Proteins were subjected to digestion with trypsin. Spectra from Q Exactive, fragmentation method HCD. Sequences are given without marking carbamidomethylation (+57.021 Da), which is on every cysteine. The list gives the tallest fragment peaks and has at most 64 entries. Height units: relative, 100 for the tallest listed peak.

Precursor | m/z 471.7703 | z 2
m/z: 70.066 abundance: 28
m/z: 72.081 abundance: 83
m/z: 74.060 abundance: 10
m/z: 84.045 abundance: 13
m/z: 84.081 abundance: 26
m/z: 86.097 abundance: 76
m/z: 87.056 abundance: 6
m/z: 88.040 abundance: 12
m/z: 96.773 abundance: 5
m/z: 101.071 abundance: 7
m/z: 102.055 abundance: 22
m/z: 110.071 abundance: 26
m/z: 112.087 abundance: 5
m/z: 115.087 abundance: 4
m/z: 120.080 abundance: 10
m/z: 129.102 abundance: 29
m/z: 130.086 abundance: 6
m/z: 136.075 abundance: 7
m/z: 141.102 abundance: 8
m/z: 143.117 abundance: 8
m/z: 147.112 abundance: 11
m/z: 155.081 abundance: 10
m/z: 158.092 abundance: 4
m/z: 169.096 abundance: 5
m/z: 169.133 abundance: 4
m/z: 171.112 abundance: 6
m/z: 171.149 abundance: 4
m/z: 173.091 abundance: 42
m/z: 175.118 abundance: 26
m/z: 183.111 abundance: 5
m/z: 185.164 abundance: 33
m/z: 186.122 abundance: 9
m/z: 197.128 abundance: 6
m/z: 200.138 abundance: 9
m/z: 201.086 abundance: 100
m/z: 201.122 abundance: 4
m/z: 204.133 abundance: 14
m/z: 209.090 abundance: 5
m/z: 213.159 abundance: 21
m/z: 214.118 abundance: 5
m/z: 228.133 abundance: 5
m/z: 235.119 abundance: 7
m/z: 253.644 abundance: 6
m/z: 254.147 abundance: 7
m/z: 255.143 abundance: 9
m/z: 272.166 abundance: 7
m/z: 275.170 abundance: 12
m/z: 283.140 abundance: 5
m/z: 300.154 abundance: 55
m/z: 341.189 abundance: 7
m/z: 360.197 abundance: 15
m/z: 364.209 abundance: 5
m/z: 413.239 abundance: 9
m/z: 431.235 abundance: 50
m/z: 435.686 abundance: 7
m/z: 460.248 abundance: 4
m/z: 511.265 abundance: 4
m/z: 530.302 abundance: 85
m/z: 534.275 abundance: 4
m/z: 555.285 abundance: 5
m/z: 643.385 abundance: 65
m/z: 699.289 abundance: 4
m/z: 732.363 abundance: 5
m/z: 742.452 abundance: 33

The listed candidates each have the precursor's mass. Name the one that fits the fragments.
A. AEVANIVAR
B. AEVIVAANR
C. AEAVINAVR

Option B. Count the b and y ions that match: 5 for A, 9 for B and 3 for C.

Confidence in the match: almost certain
Marked peaks: 72.081 imm V | 84.045 imm E-H2O | 86.097 imm L/I | 87.056 imm N | 102.055 imm E | 112.087 imm R-NH3 | 143.117 VA-CO internal | 158.092 y1-NH3 | 171.112 VA internal | 173.091 a2 | 175.118 y1 | 185.164 VI-CO internal | 201.086 b2 | 213.159 VI internal | 300.154 b3 | 360.197 y3 | 413.239 b4 | 431.235 y4 | 530.302 y5 | 643.385 y6 | 742.452 y7